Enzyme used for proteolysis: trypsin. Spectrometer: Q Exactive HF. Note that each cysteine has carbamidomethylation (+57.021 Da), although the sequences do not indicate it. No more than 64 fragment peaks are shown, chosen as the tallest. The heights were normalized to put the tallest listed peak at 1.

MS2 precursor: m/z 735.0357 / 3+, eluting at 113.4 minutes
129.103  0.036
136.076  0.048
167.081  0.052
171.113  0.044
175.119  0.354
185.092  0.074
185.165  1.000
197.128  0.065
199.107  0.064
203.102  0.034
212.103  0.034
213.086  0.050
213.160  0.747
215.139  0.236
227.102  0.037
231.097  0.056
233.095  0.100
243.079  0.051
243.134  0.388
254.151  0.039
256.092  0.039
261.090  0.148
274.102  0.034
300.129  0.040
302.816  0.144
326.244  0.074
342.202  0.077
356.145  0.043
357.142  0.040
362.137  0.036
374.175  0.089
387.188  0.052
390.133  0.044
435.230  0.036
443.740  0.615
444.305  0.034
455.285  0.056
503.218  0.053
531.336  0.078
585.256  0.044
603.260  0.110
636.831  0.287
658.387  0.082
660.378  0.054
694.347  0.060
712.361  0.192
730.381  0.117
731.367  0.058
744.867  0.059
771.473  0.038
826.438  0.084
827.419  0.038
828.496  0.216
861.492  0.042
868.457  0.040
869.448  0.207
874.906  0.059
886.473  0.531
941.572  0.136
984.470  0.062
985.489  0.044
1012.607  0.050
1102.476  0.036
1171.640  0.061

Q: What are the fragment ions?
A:
y1 175.119
y3 444.305
y4 531.336
y5 660.378
y7 886.473
y7++ 443.740
y11++ 636.831
y12++ 694.347
y13++ 744.867
y15++ 874.906
b2 213.160
b3 326.244
b4 455.285
y7-H2O 868.457
y7-NH3 869.448
y7-NH3++ 435.230
y8-NH3 984.470
a2 185.165
int. DP-CO 185.092
int. TI-H2O 197.128
int. PE-CO 199.107
int. ET-CO 203.102
int. DP 213.086
int. TI 215.139
int. PE 227.102
int. ET 231.097
int. EM-CO 233.095
int. EM-H2O 243.079
int. IE 243.134
int. TN[Deamidated]G-H2O 256.092
int. EM 261.090
int. TN[Deamidated]G 274.102
int. VIE 342.202
int. PEE 356.145
int. MET 362.137
int. IEM 374.175
int. N[Deamidated]GTI 387.188
int. EME 390.133
int. IEME 503.218
int. PEESIR 712.361

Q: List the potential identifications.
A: LVIEMETN[Deamidated]GTIDPEESIRR
Confidence in the match: high

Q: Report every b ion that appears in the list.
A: b2, b3 and b4.

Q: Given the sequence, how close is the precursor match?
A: The m/z calculates to 735.0352, so the error is +0.7 ppm.